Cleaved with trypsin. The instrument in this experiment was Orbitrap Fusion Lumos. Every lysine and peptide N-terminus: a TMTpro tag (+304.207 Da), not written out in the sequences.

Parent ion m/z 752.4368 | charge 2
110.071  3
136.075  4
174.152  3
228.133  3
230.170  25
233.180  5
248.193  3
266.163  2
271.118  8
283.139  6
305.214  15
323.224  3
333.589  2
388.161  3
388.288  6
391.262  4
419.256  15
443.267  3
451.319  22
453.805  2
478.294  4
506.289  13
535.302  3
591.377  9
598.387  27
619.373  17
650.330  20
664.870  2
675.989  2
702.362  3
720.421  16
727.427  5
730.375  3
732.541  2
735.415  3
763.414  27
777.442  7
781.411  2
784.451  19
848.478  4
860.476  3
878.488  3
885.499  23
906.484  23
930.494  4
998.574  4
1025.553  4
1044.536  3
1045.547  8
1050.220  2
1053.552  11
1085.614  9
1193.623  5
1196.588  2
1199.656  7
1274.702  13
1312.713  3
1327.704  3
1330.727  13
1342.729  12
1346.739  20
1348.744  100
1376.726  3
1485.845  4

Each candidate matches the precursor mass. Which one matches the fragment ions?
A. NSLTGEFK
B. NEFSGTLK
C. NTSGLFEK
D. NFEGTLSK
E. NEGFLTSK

Selected: A, NSLTGEFK. The number of matched b and y ions is 14 for A, 4 for B, 6 for C, 4 for D and 4 for E.

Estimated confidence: confident
Peak labels:
  451.319 y1
  598.387 y2
  727.427 y3
  784.451 y4
  885.499 y5
  998.574 y6
  1085.614 y7
  419.256 b1
  506.289 b2
  619.373 b3
  720.421 b4
  777.442 b5
  906.484 b6
  1053.552 b7
  391.262 a1
  478.294 a2
  591.377 a3
  878.488 a6
  1025.553 a7
  305.214 tag ion